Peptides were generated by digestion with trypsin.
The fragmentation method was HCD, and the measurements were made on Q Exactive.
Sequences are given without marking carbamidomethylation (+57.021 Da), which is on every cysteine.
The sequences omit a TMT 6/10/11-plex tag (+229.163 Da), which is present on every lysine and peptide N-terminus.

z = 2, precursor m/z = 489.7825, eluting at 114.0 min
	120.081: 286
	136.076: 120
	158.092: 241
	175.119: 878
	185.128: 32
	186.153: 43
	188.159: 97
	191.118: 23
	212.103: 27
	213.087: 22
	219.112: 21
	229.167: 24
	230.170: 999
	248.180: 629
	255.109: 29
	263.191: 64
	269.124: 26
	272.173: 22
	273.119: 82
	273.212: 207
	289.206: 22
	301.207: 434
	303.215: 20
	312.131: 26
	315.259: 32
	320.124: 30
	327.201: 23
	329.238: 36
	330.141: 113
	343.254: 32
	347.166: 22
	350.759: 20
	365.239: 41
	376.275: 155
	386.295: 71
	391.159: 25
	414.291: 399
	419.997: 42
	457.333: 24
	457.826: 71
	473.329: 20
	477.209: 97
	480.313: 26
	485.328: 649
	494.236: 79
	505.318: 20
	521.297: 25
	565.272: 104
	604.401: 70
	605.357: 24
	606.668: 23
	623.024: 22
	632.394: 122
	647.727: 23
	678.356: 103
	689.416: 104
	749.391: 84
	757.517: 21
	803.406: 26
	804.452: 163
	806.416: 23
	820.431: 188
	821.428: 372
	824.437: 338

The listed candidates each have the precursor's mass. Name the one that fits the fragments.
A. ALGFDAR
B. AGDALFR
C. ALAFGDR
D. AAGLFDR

C, that is, ALAFGDR. Matches among the b and y ions: 6 for A, 4 for B, 10 for C and 5 for D.

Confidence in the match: 99%
Fragment matches: 120.081 -> immonium F, 158.092 -> y_1-NH3, 175.119 -> y_1, 185.128 -> int(LA), 191.118 -> int(AF-CO), 219.112 -> int(AF), 230.170 -> cleaved tag, 273.119 -> y_2-NH3, 273.212 -> a_1, 301.207 -> b_1, 320.124 -> int(FGD), 330.141 -> y_3-NH3, 347.166 -> y_3, 386.295 -> a_2, 391.159 -> int(AFGD), 414.291 -> b_2, 457.333 -> a_3, 477.209 -> y_4-NH3, 485.328 -> b_3, 494.236 -> y_4, 565.272 -> y_5, 604.401 -> a_4, 632.394 -> b_4, 678.356 -> y_6, 689.416 -> b_5